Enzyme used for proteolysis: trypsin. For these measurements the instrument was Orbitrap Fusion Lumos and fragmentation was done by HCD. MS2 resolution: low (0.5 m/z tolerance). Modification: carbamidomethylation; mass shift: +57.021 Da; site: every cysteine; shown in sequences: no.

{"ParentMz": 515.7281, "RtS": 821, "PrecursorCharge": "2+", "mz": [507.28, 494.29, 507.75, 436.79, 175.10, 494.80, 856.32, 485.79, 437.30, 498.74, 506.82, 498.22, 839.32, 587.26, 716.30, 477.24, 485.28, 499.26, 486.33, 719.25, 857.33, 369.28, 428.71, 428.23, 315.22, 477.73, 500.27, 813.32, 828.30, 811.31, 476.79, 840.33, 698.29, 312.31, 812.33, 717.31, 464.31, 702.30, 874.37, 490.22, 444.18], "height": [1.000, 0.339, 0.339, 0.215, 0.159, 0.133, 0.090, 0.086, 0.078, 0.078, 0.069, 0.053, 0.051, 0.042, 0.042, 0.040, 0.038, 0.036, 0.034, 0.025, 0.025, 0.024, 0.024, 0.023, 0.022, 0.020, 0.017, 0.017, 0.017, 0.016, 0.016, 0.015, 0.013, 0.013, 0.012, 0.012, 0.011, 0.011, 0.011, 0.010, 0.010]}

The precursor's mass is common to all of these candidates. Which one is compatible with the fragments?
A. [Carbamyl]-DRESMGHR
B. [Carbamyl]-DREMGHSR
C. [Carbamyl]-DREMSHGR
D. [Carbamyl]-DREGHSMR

Select A ([Carbamyl]-DRESMGHR). b and y ions matched to peaks: 12 for A, 8 for B, 9 for C and 8 for D.

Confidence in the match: very likely
Ion assignments: 175.10 y1 | 315.22 b2 | 369.28 y3 | 436.79 y7++ | 506.82 parent-H2O++ | 587.26 y5 | 716.30 y6 | 717.31 y6 isotope | 719.25 b6 | 839.32 b7-NH3 | 840.33 b7-NH3 isotope | 856.32 b7 | 857.33 b7 isotope